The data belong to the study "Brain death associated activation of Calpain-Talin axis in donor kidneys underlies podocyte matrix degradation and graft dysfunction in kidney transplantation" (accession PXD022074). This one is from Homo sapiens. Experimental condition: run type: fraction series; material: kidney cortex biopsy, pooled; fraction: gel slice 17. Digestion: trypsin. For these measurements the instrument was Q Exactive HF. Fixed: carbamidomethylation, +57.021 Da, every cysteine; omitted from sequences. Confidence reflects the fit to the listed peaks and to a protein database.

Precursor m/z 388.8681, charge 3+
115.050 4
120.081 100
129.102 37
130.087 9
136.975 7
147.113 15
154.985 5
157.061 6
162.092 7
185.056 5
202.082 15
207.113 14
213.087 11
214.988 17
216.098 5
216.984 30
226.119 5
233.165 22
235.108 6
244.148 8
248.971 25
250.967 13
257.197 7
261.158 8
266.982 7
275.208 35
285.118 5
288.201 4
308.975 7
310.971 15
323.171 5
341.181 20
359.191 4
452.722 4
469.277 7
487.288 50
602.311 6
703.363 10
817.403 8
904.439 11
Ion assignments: 120.081 -> imm(F) | 129.102 -> y1-H2O | 130.087 -> y1-NH3 | 147.113 -> y1 | 202.082 -> internal-SN | 207.113 -> internal-FS-CO | 213.087 -> internal-DP | 216.098 -> internal-NT | 233.165 -> a2 | 235.108 -> internal-FS | 244.148 -> y4 2+ | 257.197 -> y2-H2O | 261.158 -> b2 | 275.208 -> y2 | 341.181 -> internal-PDK | 452.722 -> y8 2+ | 469.277 -> y4-H2O | 487.288 -> y4 | 602.311 -> y5 | 703.363 -> y6 | 817.403 -> y7 | 904.439 -> y8
Best candidate: IFSNTDPDKK (near certain)
Modifications: none
Elemental formula: C51H81N13O18
Share of listed intensity explained: 70%
Source protein: Endoribonuclease LACTB2 (LACTB2, Q53H82)
Taxon: Homo sapiens
Measured neutral mass: 1163.582 Da
Order taken from the database: I1-F2, P7-D8